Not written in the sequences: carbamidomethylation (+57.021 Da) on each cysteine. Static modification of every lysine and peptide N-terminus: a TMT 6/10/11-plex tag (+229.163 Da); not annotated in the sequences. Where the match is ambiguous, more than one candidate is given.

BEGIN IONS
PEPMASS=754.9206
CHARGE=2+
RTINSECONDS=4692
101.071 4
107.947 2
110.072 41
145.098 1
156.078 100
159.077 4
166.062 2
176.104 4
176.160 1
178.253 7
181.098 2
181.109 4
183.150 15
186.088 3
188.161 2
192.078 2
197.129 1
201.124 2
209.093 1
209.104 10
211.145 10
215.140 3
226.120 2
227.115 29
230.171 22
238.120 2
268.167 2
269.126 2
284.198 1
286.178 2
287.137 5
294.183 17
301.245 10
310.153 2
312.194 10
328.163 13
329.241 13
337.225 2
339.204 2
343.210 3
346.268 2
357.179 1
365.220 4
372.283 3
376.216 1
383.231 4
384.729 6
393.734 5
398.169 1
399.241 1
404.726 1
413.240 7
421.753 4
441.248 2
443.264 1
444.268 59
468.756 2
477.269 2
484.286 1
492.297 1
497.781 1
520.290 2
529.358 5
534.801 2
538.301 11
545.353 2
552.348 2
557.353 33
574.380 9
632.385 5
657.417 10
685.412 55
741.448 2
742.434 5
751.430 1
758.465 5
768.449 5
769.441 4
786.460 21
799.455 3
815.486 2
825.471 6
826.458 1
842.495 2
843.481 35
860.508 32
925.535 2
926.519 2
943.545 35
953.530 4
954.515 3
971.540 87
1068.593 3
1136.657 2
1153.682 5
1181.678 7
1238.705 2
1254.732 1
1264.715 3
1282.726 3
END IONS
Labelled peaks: 101.07 is imm Q, 110.07 is imm H, 156.08 is y1, 159.08 is internal TG, 183.15 is internal PL-CO, 186.09 is internal GQ, 197.13 is internal LT-H2O, 209.10 is y2-H2O, 211.15 is internal PL, 215.14 is internal LT, 226.12 is internal QP, 227.12 is y2, 230.17 is intact tag, 268.17 is internal LTA-H2O, 269.13 is internal QTG-H2O, 286.18 is internal LTA, 287.14 is internal QTG, 294.18 is internal PLT-H2O, 301.25 is a1, 310.15 is y3-H2O, 312.19 is internal PLT, 328.16 is y3, 329.24 is b1, 339.20 is internal QPL, 357.18 is internal DLQ, 383.23 is internal PLTA, 441.25 is y4, 444.27 is b2, 520.29 is y5-H2O, 529.36 is a3, 538.30 is y5, 557.35 is b3, 657.42 is a4, 685.41 is b4, 758.47 is a5, 768.45 is b5-H2O, 786.46 is b5, 815.49 is a6, 825.47 is b6-H2O, 826.46 is b6-NH3, 843.48 is b6, 943.55 is a7, 953.53 is b7-H2O, 954.52 is b7-NH3, 971.54 is b7, 1068.59 is b8, 1153.68 is a9, 1181.68 is b9, 1254.73 is a10, 1264.72 is b10-H2O, 1282.73 is b10
Putative peptide: VDLQTGQPLTAH, probability 0.99
Modifications: only the fixed ones
Elemental formula: C63[13C]4H110N17[15N]O21
Backbone bonds with an ion: 11 of 11
Precursor neutral mass: 1507.827 Da
Peptide ends: one end was not made by the enzyme
Residues the ladder does not order: none

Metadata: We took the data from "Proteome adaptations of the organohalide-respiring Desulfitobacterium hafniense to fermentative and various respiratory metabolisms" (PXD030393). The sample was prepared from Desulfitobacterium hafniense DCB-2. Experimental condition: strain: DCB-2; material: cells; extract: OFF-Gel peptide fraction; fraction: 05. The protein sample was treated with trypsin for digestion. Fragmentation by HCD; spectra measured on Orbitrap Fusion Lumos.